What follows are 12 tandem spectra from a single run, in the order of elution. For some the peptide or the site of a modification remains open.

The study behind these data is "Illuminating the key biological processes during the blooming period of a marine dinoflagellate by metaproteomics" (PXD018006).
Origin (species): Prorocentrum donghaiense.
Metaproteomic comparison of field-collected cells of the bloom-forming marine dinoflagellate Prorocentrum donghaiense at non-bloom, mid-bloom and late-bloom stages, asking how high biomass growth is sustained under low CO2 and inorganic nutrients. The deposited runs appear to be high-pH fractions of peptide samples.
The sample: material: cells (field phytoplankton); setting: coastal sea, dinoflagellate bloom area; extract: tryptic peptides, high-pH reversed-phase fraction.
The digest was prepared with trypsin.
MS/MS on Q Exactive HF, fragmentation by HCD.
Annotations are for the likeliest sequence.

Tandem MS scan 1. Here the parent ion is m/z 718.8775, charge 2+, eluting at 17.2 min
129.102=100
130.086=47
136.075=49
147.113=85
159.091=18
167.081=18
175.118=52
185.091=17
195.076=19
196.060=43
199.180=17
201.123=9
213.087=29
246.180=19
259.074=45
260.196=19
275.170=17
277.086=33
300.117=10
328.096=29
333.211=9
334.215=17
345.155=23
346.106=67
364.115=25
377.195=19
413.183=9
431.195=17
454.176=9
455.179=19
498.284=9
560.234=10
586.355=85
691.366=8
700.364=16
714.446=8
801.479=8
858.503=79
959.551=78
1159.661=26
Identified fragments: 129.102 y1-H2O; 586.355 y6; 147.113 y1; 858.503 y9; 959.551 y10; 346.106 b3-H2O; 130.086 y1-NH3; 259.074 b2-H2O; 277.086 b2; 213.087 b2-CH4SO; 1159.661 y12; 364.115 b3; 260.196 y2; 300.117 b3-CH4SO; 560.234 b5-H2O; 201.123 internal SL; 714.446 y7; 801.479 y8
Best hit: EM[Oxidation]SLTGSKPGATIK with an M+1 precursor (confident)
Monoisotopic mass: 1434.7388 Da

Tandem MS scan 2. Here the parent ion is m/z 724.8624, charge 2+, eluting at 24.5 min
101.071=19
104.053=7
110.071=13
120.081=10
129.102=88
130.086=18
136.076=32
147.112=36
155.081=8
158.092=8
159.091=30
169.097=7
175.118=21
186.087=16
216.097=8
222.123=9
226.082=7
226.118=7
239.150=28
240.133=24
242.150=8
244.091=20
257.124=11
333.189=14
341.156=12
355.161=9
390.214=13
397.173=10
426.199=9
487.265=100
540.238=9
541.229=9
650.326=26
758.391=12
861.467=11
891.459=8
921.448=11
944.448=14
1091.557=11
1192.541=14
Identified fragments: 487.265 y4; 129.102 y1-H2O; 147.112 y1; 136.076 Imm-Y; 159.091 Imm-W; 239.150 b2-H2O; 650.326 y5; 240.133 b2-NH3; 244.091 internal DQ; 101.071 a1; 130.086 y1-NH3; 333.189 y2; 944.448 b8-H2O; 1192.541 y10; 390.214 y3; 341.156 internal PGW; 355.161 b3-NH3; 426.199 b4-NH3; 540.238 b5-H2O; 541.229 b5-NH3; 155.081 internal PG; 242.150 internal QI; 216.097 internal DQ-CO; 891.459 y7
Best hit: QKDADQIYPGWK (confident)
Monoisotopic mass: 1447.7096 Da

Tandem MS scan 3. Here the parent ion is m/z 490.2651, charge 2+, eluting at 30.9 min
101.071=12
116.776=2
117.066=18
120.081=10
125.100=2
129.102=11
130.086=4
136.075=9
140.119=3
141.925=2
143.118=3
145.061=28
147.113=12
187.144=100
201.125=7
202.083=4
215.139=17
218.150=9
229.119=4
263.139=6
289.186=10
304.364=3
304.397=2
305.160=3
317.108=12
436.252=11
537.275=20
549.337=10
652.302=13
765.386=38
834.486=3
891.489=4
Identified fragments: 145.061 b2; 117.066 a2; 147.113 y1; 317.108 b4; 129.102 y1-H2O; 436.252 y4; 120.081 Imm-F; 289.186 y3; 549.337 y5; 218.150 y2; 201.125 y2-NH3; 130.086 y1-NH3; 202.083 b3; 891.489 y9
Best hit: SGGDILFAAK with an M+1 precursor (confident)
Monoisotopic mass: 977.5182 Da

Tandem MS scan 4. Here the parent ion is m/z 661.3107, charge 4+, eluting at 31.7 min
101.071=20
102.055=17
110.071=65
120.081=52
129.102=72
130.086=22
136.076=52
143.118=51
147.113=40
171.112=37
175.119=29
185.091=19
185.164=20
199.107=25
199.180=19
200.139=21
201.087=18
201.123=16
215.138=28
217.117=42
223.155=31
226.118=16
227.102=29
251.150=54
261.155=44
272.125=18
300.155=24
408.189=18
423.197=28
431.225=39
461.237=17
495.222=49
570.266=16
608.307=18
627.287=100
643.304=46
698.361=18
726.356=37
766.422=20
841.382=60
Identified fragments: 627.287 b6; 129.102 y1-H2O; 110.071 Imm-H; 841.382 b8; 251.150 b2; 120.081 Imm-F; 143.118 internal LG-CO; 495.222 y5; 147.113 y1; 431.225 y5-CH4SO; 171.112 internal LG; 726.356 b7; 223.155 a2; 227.102 internal PE; 423.197 b4; 199.107 internal PE-CO; 130.086 y1-NH3; 101.071 Imm-Q; 272.125 internal GVD; 608.307 y6; 408.189 y4; 698.361 a7; 102.055 Imm-E; 201.123 internal LS; 570.266 b5
Best hit: HLGDFGVDPESASHTQINQLSGGM[Oxidation]K with an M+1 precursor (doubtful); else HLGDFGVDPESASHTQIN[Deamidated]QLSGGM[Oxidation]K (doubtful); else HLGDFGVDPESASHTQINQ[Deamidated]LSGGM[Oxidation]K (doubtful); else HLGDFGVDPESASHTQ[Deamidated]INQLSGGM[Oxidation]K (doubtful)

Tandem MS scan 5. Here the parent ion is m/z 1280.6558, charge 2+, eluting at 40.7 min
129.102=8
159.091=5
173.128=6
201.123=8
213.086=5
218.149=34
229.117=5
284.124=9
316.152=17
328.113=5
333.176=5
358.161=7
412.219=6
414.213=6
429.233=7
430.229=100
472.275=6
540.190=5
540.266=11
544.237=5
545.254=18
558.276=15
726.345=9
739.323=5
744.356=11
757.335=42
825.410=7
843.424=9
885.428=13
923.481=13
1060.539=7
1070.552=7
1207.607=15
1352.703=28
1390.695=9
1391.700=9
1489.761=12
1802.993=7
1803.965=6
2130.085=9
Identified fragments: 430.229 y4; 757.335 y7; 218.149 y2; 1352.703 y13; 545.254 y5; 316.152 b3; 1207.607 b10; 558.276 b5; 885.428 y8; 1489.761 y14; 744.356 b6; 540.266 b5-H2O; 2130.085 b19; 843.424 b7; 726.345 b6-H2O; 284.124 internal PDA; 201.123 b2; 129.102 y1-H2O; 358.161 internal DLE; 1070.552 b9; 429.233 b4; 825.410 b7-H2O; 412.219 y4-H2O; 414.213 internal WVQ; 173.128 a2; 213.086 internal PD; 328.113 internal PDD; 333.176 y3; 544.237 internal DLEW; 739.323 y7-H2O; 159.091 Imm-W; 540.190 internal PDDPD; 229.117 internal ID
Best hit: SIDLEWVQVHPTGLVKPDDPDAK with an M+1 precursor (confident)
Monoisotopic mass: 2558.3017 Da

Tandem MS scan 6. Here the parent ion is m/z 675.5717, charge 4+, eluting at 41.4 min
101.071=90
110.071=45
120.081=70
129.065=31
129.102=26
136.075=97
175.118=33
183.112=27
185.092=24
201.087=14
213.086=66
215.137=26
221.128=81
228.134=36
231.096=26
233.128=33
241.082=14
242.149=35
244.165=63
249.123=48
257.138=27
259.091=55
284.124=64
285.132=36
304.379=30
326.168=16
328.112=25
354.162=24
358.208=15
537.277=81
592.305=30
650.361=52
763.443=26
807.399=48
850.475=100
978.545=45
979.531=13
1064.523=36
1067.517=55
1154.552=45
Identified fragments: 136.075 Imm-Y; 101.071 a2; 120.081 Imm-F; 284.124 internal PDA; 244.165 y2; 1067.517 y9; 807.399 y7; 1154.552 y10; 228.134 b3; 129.065 b2; 592.305 y5; 129.102 y1-H2O; 328.112 internal DPD; 326.168 internal IDP; 358.208 y3
Best hit: GAVSDAYQQIDPDAISPYSQFSNPK with an M+1 precursor (fairly confident)
Monoisotopic mass: 2697.2558 Da

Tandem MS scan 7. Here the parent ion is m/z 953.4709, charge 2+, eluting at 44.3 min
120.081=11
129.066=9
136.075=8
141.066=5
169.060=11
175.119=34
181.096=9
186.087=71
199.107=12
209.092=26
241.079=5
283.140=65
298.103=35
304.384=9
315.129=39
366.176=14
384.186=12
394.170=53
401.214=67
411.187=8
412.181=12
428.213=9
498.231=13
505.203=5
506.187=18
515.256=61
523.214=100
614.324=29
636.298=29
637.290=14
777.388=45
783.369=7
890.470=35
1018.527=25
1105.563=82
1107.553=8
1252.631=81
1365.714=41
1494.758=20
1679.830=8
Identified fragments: 523.214 b5-H2O; 1105.563 y9; 1252.631 y10; 186.087 internal GQ; 401.214 y3; 283.140 internal PGQ; 515.256 y4; 394.170 b4-H2O; 777.388 y6; 1365.714 y11; 315.129 internal GQE; 890.470 y7; 175.119 y1; 636.298 b6-H2O; 614.324 y5; 209.092 b2-H2O; 1018.527 y8; 1494.758 y12; 498.231 y4-NH3; 412.181 b4; 199.107 a2; 384.186 y3-NH3; 120.081 Imm-F; 428.213 internal GQEL; 136.075 Imm-Y; 1679.830 y14; 783.369 b7-H2O
Best hit: Q[Deamidated]PGQELFSQLYVNPER (tentative); else QPGQ[Deamidated]ELFSQLYVNPER (doubtful)
Too few site-determining ions to place the modification firmly.

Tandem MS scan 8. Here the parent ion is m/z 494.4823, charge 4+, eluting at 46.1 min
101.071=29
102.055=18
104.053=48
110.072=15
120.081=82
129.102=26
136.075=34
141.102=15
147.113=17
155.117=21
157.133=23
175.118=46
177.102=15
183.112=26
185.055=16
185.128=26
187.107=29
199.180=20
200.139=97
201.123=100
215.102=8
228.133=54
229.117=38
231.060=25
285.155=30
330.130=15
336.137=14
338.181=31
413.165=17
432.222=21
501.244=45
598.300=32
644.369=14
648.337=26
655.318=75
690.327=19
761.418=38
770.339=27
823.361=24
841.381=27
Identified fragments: 200.139 a2; 120.081 Imm-F; 655.318 y5; 228.133 b2; 104.053 Imm-M; 175.118 y1; 501.244 y3; 136.075 Imm-Y; 598.300 y4; 338.181 y2; 285.155 b3; 187.107 internal DV-CO; 101.071 Imm-Q; 841.381 y7; 770.339 y6; 231.060 internal DD; 432.222 b4; 330.130 internal DDV; 336.137 internal GFM; 215.102 internal DV
Best hit: NIGFMLQDDVADGPYYR with an M+1 precursor (confident)
Monoisotopic mass: 1972.8989 Da

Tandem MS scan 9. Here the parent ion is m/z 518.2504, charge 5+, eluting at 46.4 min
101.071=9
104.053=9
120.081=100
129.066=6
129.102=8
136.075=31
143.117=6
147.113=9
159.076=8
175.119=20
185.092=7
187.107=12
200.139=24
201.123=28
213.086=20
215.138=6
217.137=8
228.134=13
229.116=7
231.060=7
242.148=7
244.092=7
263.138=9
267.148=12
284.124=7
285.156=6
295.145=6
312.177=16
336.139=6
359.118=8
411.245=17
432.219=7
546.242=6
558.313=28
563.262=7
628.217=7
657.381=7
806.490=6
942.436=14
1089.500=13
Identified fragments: 120.081 Imm-F; 558.313 y4; 213.086 internal PD; 175.119 y1; 411.245 y3; 312.177 y2; 942.436 b8; 1089.500 b9; 267.148 a2; 359.118 internal GGED; 185.092 internal PD-CO; 657.381 y5; 244.092 internal GGE; 295.145 b2; 215.138 internal IT
Best hit: FFED[Methyl]KGFGFITPDGGGEDVFVHR (doubtful); else FFE[Methyl]DKGFGFITPDGGGEDVFVHR (doubtful); else FFEDK[Methyl]GFGFITPDGGGEDVFVHR (doubtful)
Too few site-determining ions to place the modification firmly.

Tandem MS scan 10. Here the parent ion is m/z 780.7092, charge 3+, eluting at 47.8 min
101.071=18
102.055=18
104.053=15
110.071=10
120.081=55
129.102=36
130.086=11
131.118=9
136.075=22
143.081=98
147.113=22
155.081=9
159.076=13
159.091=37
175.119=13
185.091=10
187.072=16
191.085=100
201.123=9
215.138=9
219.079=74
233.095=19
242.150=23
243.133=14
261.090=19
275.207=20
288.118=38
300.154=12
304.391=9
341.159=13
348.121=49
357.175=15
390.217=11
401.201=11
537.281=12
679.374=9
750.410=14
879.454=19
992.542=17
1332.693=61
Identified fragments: 191.085 a2; 143.081 internal AA; 219.079 b2; 1332.693 y12; 120.081 Imm-F; 348.121 b3; 288.118 internal TGE; 159.091 Imm-W; 129.102 y1-H2O; 242.150 internal IQ; 147.113 y1; 275.207 y2; 261.090 internal ME; 879.454 y8; 233.095 internal MT; 102.055 Imm-E; 101.071 Imm-Q; 992.542 y9; 187.072 internal GE; 104.053 Imm-M; 243.133 internal EI; 750.410 y7; 341.159 internal PGW; 159.076 internal TG; 300.154 internal GEI; 401.201 internal TGEI; 130.086 y1-NH3; 155.081 internal PG; 679.374 y6; 215.138 internal EI-CO
Best hit: SMEMTGEIQPGWIEAFAADKK with an M+1 precursor (fairly confident)
Monoisotopic mass: 2338.0974 Da

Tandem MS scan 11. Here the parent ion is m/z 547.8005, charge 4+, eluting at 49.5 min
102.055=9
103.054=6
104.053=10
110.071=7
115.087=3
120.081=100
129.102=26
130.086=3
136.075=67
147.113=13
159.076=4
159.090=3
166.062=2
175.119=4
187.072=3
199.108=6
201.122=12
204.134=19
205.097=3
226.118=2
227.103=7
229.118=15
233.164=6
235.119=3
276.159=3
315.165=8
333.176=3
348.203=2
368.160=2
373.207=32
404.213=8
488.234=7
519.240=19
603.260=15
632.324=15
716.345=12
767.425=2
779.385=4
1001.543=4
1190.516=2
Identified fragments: 373.207 y3; 129.102 y1-H2O; 603.260 y5; 147.113 y1; 716.345 y6; 104.053 Imm-M; 102.055 Imm-E; 315.165 b3; 227.103 b2-NH3; 110.071 Imm-H; 488.234 y4; 1001.543 b9; 130.086 y1-NH3; 276.159 y2; 767.425 b7; 348.203 internal LPH; 226.118 b2-H2O
Best hit: KDAPLELPHIIMIIDDPEK with an M+1 precursor (confident)
Monoisotopic mass: 2186.1657 Da

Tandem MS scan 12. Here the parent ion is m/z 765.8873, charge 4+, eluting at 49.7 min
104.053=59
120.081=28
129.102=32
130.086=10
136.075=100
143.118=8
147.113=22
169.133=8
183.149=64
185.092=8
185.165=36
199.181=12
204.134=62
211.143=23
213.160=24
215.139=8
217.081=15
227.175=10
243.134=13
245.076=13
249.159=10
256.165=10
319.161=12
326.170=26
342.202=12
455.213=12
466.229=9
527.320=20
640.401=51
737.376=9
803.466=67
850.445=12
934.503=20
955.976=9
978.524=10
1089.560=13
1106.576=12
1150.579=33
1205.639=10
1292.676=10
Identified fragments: 136.075 Imm-Y; 803.466 b7; 183.149 internal PI-CO; 204.134 y2; 104.053 Imm-M; 640.401 b6; 185.165 internal VL-CO; 1150.579 b10; 129.102 y1-H2O; 120.081 Imm-F; 326.170 internal DPI; 213.160 internal VL; 211.143 internal PI; 147.113 y1; 934.503 b8; 527.320 b5; 217.081 internal TD; 243.134 internal LE; 245.076 internal DE; 342.202 internal LEV; 455.213 internal PIDE; 319.161 y3; 1292.676 y11; 130.086 y1-NH3; 466.229 y4; 215.139 internal LE-CO
Best hit: KGLEVLYMTDPIDEYTVQQLKEFDGK with an M+1 precursor (fairly confident)
Monoisotopic mass: 3058.5209 Da